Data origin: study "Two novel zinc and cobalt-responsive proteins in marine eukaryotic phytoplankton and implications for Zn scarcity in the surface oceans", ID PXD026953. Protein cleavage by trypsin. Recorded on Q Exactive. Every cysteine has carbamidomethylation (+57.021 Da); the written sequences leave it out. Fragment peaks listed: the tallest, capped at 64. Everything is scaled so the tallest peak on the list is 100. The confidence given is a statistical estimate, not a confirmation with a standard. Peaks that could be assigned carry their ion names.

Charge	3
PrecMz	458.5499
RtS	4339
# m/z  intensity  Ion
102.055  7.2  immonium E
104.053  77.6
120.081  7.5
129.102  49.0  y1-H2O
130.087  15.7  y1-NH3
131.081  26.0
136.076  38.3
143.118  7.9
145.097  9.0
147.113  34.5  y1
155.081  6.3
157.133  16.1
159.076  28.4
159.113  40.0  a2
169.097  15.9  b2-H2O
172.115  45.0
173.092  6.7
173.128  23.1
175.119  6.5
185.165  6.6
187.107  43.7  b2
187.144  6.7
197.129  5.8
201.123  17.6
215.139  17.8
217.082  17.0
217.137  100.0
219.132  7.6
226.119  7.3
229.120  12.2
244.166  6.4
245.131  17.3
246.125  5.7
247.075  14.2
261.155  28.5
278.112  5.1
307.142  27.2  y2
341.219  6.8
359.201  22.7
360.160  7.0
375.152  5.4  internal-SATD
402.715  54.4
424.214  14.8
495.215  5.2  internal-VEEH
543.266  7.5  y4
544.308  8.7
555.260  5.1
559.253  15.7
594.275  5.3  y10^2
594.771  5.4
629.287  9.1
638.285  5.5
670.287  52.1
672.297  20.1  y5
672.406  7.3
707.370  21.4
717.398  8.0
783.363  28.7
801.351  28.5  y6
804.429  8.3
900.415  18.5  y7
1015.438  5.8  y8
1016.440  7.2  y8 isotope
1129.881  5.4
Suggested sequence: VSATDVEEHVCK - confident, 99%
Modified residues: only the fixed ones; Monoisotopic mass: 1372.6293 Da; Precursor mass error: -1.0 ppm; Intensity explained: 28%; Protein match: RS13, ribosomal protein 13 40S small ribosomal subunit (RS13, B8C0K5); Protein positions: 28-39; Observed mass: 1372.628 Da; Residues whose order the peaks leave open: V1-S2, A3-T4, H9-V10